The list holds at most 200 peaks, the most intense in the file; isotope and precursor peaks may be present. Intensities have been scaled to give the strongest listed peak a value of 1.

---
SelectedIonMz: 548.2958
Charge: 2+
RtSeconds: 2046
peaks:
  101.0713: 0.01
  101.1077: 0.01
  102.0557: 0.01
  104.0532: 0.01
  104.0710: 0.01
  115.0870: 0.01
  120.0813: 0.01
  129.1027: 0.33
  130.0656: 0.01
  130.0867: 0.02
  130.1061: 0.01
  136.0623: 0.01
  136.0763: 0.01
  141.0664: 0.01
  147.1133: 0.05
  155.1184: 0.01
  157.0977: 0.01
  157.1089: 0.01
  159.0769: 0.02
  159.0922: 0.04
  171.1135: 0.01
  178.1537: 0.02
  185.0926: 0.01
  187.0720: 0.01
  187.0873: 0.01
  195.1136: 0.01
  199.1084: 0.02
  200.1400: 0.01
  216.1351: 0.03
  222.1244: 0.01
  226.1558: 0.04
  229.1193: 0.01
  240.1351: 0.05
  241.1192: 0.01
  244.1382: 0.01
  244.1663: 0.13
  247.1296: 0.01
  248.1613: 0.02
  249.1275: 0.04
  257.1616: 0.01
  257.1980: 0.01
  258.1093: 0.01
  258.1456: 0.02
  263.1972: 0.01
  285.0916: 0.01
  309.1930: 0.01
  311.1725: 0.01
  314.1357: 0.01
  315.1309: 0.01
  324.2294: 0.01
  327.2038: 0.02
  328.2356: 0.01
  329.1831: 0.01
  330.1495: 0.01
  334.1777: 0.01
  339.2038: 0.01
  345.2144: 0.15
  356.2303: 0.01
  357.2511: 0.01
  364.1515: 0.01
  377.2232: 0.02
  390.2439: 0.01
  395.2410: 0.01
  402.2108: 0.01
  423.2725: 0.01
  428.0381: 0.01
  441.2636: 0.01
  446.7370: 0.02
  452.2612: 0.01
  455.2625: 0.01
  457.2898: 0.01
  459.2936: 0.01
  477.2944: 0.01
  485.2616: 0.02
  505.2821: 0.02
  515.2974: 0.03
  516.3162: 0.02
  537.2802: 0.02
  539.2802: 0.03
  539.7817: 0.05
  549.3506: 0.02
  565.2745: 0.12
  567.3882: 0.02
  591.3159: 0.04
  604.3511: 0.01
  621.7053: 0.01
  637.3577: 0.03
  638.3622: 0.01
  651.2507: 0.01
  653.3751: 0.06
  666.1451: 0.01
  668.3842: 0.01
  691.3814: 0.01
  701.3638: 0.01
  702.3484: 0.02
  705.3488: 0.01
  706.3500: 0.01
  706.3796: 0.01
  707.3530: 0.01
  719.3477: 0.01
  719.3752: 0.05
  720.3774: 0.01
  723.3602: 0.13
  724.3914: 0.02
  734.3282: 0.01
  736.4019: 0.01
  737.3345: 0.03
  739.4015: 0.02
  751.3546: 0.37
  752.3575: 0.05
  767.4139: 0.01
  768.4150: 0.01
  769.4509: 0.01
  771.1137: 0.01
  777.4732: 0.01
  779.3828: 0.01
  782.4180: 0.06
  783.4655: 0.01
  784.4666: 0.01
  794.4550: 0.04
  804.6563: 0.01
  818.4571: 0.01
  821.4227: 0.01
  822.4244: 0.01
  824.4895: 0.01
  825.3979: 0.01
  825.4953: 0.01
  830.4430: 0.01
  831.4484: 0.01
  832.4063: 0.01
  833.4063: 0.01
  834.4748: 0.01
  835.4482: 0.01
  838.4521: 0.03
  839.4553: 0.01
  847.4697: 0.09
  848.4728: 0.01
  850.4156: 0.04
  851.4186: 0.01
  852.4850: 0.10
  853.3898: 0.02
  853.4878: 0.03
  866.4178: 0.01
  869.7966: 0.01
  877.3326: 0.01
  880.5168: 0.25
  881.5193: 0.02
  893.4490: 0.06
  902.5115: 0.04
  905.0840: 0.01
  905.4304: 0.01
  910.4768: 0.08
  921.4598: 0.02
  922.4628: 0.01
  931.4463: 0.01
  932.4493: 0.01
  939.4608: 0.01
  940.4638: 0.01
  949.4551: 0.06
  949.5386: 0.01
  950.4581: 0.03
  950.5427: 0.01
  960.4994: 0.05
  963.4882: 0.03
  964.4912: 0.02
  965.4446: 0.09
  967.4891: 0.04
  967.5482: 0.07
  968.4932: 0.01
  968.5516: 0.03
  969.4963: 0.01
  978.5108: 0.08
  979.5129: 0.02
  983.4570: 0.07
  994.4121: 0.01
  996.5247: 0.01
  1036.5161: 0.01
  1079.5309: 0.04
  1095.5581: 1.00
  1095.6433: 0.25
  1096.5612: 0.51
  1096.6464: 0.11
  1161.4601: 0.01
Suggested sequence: KEAYVQKMV
Assignment confidence: 90%
Runners-up: none close
Elemental formula: C49H82N12O14S | Calculated mass: 1094.5794 Da | Precursor mass error: -2.2 ppm | Backbone bonds with an ion: 8 of 8 | Source protein: Terminal nucleotidyltransferase 5A (TENT5A, Q96IP4)
Peak annotations:
Imm-Q	101.0713
a1	101.1077
Imm-E	102.0557
Imm-M	104.0532
Imm-Y	136.0763
b2-H2O	240.1351
b2-NH3	241.1192
y2	249.1275
b2	258.1456
b3-H2O	311.1725
b3	329.1831
y3	377.2232
y4	505.2821
precursor-NH3^2	539.7817
b5	591.3159
y5	604.3511
a6	691.3814
b6-H2O	701.3638
b6-NH3	702.3484
b6	719.3752
b6 iso1	720.3774
y6	767.4139
y6 iso1	768.4150
y7-NH3	821.4227
b7-NH3	830.4430
b7-NH3 iso1	831.4484
y7	838.4521
y7 iso1	839.4553
b7	847.4697
b7 iso1	848.4728
b8-H2O	960.4994
y8	967.4891
y8 iso1	968.4932
y8 iso2	969.4963
b8	978.5108
b8 iso1	979.5129

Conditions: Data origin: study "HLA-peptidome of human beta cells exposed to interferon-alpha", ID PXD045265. Sample from Homo sapiens. The analysis was done without digesting the sample with a protease. Spectra were acquired on Q Exactive HF.